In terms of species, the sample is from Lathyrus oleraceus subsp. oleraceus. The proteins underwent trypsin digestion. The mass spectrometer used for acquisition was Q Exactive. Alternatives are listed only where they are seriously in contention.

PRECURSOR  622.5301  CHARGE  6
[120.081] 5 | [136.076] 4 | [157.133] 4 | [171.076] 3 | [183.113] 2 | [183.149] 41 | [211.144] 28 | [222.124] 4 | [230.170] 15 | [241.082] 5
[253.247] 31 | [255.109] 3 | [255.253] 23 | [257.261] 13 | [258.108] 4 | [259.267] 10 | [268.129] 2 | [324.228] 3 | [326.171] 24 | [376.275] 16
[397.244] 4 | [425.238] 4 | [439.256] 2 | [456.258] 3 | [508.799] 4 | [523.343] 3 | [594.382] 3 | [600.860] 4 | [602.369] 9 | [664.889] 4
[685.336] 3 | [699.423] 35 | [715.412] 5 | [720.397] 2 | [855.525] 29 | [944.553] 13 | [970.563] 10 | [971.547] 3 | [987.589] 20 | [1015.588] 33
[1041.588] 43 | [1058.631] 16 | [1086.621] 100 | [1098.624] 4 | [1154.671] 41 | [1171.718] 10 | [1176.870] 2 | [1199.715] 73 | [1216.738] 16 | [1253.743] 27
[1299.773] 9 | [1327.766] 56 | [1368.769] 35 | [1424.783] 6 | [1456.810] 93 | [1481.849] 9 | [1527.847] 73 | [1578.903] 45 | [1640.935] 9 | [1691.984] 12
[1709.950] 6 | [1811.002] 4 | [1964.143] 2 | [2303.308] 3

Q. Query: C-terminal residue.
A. That is lysine (K).

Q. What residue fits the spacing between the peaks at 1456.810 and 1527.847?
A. The residue mass of alanine (A) is 71.037, which matches the gap of 71.037.

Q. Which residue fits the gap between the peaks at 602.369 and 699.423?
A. Here the gap is 97.054, a match for proline (P) with its residue mass of 97.053.

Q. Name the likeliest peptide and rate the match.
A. [+229.1629]-FRVPTNAALQEALSTPILPLDVLADRPPEK[+229.1629], high

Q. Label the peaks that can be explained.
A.
| m/z | ion |
|---|---|
| 120.081 | imm. F |
| 183.149 | int(PI-CO) |
| 211.144 | int(PI) |
| 230.170 | cleaved tag |
| 258.108 | int(QE) |
| 324.228 | int(PIL) |
| 326.171 | int(PLD) |
| 376.275 | y1 |
| 425.238 | int(PLDV) |
| 439.256 | int(LPLD) |
| 456.258 | int(LADR) |
| 602.369 | y3 |
| 699.423 | y4 |
| 720.397 | b11-NH3²⁺ |
| 855.525 | y5 |
| 944.553 | b6 |
| 987.589 | a7 |
| 1015.588 | b7 |
| 1041.588 | y7 |
| 1058.631 | a8 |
| 1086.621 | b8 |
| 1154.671 | y8 |
| 1171.718 | a9 |
| 1199.715 | b9 |
| 1253.743 | y9 |
| 1299.773 | a10 |
| 1327.766 | b10 |
| 1368.769 | y10 |
| 1456.810 | b11 |
| 1481.849 | y11 |
| 1527.847 | b12 |
| 1578.903 | y12 |
| 1640.935 | b13 |
| 1691.984 | y13 |
| 1709.950 | b14-H2O |
| 1811.002 | b15-H2O |

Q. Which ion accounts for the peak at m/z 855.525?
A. The signal at m/z 855.525 corresponds to y5, namely the last 5 residues (RPPEK), charge 1+.